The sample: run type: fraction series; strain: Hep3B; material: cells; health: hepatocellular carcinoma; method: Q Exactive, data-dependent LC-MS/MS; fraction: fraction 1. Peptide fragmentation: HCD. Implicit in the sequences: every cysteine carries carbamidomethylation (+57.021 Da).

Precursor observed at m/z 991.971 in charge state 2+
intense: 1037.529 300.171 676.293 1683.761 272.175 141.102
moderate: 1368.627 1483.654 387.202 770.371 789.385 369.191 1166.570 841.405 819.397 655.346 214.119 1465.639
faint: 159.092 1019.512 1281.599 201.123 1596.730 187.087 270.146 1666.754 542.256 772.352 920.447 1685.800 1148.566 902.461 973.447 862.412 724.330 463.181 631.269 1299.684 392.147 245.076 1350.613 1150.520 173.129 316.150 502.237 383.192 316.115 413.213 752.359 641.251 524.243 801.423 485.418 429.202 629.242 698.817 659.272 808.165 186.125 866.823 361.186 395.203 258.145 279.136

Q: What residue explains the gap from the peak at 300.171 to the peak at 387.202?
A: A gap of 87.031 fits serine (S), residue mass 87.032.

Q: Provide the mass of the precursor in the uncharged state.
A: The expression (m/z − 1.00728) × 2 evaluates to 1981.927 Da.

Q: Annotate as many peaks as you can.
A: y4 at 413.21 | y5 +E at 542.26 | y6 +I at 655.35 | y7 +D at 770.37 | y8 +A at 841.41 | y10 +PV at 1037.53 | y11 +E at 1166.57 | y12 +D at 1281.60 | y13 +S at 1368.63 | y14 +D at 1483.65 | y15 +L at 1596.73 | y16 +S at 1683.76 | b2 +LW at 300.17 | b3 +S at 387.20 | y2-H2O at 201.12 | y4-H2O at 395.20 | y5-H2O at 524.24 | y7-H2O at 752.36 | y10-H2O at 1019.51 | y11-H2O at 1148.57 | y13-H2O at 1350.61 | y14-H2O at 1465.64 | b3-H2O at 369.19 | a2 at 272.18 | int DE at 245.08 | int SLD at 316.15 | int PVAD at 383.19 | immonium W at 159.09

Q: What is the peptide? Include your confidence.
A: LWSLDSDEPVADIEGHTV
Match confidence: high
Lower-ranked matches: none found

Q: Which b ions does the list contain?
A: b2 and b3.